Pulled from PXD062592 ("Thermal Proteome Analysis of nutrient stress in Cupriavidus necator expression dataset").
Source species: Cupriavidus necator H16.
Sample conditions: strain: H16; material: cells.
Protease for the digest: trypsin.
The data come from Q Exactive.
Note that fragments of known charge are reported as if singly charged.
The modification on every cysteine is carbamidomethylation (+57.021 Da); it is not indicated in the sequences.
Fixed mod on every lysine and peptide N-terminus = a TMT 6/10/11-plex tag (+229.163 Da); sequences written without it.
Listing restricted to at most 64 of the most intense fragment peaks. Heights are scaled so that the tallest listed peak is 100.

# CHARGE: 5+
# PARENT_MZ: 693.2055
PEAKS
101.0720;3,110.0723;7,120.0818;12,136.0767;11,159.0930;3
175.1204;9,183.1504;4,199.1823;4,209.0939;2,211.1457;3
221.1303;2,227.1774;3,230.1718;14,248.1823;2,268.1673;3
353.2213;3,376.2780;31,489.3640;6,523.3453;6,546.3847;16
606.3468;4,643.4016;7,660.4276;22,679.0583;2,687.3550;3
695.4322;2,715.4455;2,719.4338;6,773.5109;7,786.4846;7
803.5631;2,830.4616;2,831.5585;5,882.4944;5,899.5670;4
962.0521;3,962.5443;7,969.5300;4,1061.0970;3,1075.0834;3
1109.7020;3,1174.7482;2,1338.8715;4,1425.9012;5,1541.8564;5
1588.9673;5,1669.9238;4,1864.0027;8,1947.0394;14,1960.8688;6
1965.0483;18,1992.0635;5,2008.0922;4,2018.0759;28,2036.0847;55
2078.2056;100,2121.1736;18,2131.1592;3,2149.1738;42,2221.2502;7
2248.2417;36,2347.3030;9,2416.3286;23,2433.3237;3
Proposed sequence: MKIPVFHDDQHGTAIVVSAAIINGLK
P(correct): 0.99
Modified residues: only the fixed ones; Chemical formula: C149[13C]12H264N37[15N]3O41S; Calculated monoisotopic mass: 3460.9837 Da; Explained intensity: 64%; Bond coverage: 15 of 25; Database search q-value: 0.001; Precursor neutral mass: 3460.991 Da; Order not fixed by the main ion series: M1-I3, P4-F6, H7-D9, H11-G12, S18-I21
Peak identities:
101.0720 Imm-Q
110.0723 Imm-H
120.0818 Imm-F
183.1504 internal IP-28
199.1823 internal II-28
211.1457 internal IP
227.1774 internal II
230.1718 tag ion
376.2780 y1
489.3640 y2
546.3847 y3
643.4016 y4-17
660.4276 y4
773.5109 y5
803.5631 a3
831.5585 b3
1075.0834 b15^2+
1174.7482 b6
1541.8564 b9
1669.9238 b10
1864.0027 b12
1947.0394 b13-18
1965.0483 b13
2008.0922 a14
2018.0759 b14-18
2036.0847 b14
2121.1736 a15
2131.1592 b15-18
2149.1738 b15
2248.2417 b16
2347.3030 b17
2416.3286 b18-18